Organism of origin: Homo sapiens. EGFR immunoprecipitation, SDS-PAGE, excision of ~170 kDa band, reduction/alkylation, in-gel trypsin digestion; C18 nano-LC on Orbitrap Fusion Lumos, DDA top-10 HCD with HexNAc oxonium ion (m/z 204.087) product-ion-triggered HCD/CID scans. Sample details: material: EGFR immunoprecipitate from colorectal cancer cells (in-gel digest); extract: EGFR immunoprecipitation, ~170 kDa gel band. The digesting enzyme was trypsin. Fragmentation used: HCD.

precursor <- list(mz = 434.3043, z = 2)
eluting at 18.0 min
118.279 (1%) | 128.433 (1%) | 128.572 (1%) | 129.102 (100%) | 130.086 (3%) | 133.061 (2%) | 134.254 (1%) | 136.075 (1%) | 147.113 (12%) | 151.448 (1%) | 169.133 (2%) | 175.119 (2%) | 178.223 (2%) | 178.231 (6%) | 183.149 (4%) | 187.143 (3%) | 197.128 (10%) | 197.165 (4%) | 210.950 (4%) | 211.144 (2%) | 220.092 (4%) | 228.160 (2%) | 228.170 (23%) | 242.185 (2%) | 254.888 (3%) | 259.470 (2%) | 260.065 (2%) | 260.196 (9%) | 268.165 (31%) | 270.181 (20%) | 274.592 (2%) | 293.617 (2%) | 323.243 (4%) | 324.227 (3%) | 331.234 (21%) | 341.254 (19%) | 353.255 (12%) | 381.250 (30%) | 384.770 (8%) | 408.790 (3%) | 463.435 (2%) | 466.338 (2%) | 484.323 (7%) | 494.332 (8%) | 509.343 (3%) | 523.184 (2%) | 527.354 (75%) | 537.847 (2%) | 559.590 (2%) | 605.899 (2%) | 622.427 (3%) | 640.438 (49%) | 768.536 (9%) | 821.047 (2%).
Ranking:
* VKIPVAIK (98%)
Calculated mass: 866.5953 Da
Matched intensity: 77%
Backbone bonds with an ion: 6 of 7
Measured neutral mass: 866.594 Da
Peaks accounted for: y1+ +K (147.113); y2+ +I (260.196); y3+ +A (331.234); y5+ +PV (527.354); y6+ +I (640.438); y7+ +K (768.536); y7++ (384.770); b2+ +VK (228.170); b3+ +I (341.254); y1-H2O+ (129.102); y1-NH3+ (130.086); y2-H2O+ (242.185); b2-NH3+ (211.144); b3-H2O+ (323.243); b3-NH3+ (324.227); internal PV-CO (169.133); internal PV (197.128); internal PVA (268.165); internal IPVA (381.250)